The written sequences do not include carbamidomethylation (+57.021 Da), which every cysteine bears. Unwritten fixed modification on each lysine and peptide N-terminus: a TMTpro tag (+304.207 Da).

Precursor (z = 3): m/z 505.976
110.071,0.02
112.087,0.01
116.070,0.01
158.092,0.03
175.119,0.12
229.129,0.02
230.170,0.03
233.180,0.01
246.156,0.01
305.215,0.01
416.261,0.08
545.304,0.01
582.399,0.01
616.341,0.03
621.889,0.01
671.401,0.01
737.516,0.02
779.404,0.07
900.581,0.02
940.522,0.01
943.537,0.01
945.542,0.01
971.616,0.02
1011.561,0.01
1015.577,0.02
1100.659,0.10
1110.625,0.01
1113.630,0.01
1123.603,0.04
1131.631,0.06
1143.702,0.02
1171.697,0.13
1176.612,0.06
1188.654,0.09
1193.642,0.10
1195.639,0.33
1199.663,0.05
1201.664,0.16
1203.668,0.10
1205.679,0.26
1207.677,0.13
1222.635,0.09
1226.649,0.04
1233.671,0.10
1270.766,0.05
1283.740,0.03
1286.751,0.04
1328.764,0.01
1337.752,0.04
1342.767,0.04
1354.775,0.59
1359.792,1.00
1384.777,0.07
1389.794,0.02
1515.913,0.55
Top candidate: KYAEAVAR 90%
PTMs: only the fixed ones; Elemental formula: C56[13C]14H116N14[15N]4O18; Monoisotopic mass: 1514.9066 Da; Explained intensity: 27%; Protein: Phosphoglycerate kinase 1 (Pgk1, P16617); Species: Rattus norvegicus; Precursor neutral mass: 1514.906 Da; Residues whose order the peaks leave open: none
Fragment assignments:
112.09 imm(R-NH3)
158.09 y1-NH3
175.12 y1
229.13 y2-NH3
246.16 y2
305.22 tag ion
416.26 y4
545.30 y5
616.34 y6
671.40 b7^2
737.52 b1
779.40 y7
900.58 b2
971.62 b3
1100.66 b4
1143.70 a5
1171.70 b5
1270.77 b6
1515.91 precursor

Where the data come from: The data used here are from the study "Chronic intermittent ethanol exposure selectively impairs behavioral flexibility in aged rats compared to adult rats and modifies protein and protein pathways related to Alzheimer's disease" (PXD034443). The sample was taken from Rattus norvegicus. Conditions of this sample: material: hippocampus; time: young adult (8 weeks old at start); tmt mix: ethanol gavage and water gavage rats; fraction: 10. The proteins underwent trypsin digestion. MS instrument: Q Exactive HF.